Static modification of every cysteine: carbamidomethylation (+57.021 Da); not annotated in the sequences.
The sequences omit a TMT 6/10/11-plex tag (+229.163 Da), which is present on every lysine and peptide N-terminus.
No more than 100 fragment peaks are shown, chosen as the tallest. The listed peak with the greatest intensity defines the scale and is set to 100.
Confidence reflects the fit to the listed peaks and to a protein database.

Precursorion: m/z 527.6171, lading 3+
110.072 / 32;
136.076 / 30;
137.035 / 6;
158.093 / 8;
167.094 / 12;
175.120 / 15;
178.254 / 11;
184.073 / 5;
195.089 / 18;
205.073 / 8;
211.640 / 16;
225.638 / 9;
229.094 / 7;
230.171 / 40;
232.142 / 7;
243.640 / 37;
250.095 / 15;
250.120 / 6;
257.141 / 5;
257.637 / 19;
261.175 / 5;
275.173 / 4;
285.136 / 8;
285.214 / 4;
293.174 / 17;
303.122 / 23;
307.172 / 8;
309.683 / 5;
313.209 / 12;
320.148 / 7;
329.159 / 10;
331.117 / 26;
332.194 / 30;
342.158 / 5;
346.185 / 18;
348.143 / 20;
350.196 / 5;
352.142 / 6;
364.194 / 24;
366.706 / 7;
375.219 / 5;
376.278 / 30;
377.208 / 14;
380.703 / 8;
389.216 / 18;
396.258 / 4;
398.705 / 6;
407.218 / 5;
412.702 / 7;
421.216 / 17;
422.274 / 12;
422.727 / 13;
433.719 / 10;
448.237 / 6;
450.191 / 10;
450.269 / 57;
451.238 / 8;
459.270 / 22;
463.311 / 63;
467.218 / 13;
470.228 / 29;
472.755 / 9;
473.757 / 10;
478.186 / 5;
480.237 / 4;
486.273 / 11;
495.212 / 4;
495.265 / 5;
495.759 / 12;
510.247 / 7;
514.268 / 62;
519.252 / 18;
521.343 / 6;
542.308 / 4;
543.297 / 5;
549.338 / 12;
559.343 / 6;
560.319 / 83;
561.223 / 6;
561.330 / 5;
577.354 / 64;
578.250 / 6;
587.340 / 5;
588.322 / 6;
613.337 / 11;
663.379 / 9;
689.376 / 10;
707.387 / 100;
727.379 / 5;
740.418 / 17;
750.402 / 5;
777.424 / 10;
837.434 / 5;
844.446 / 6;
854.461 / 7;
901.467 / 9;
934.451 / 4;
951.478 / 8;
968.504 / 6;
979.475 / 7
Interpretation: M[+15.9949]HVNNYNSK
Chance of being right: 99%
Other possibilities: none
Formula: C62[13C]8H111N17[15N]2O20S | Intensity explained: 39% | Backbone bonds with an ion: 8 of 8 | Organism: Desulfitobacterium hafniense | Precursor neutral mass: 1579.829 Da | Order taken from the database: none
Marked peaks: imm. H (110.072) | imm. Y (136.076) | cleaved tag (230.171) | b2++ (257.637) | b3++ (307.172) | b4++ (364.194) | y1 (376.278) | b1 (377.208) | b5-NH3++ (412.702) | b5++ (421.216) | b2-CH4SO (450.269) | y2 (463.311) | a2 (486.273) | b2 (514.268) | b3-CH4SO (549.338) | y3-H2O (559.343) | y3 (577.354) | b3 (613.337) | b4-CH4SO (663.379) | b4 (727.379) | y4 (740.418) | b5-CH4SO (777.424) | y5-NH3 (837.434) | y5 (854.461) | y6-NH3 (951.478) | y6 (968.504)

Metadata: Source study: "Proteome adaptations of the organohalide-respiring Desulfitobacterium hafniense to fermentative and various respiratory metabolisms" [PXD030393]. The biological material was derived from Desulfitobacterium hafniense DCB-2. Sample conditions: strain: DCB-2; material: cells; extract: OFF-Gel peptide fraction; fraction: 12. Digestion of the proteins employed trypsin. Recorded with HCD fragmentation (instrument: Orbitrap Fusion Lumos).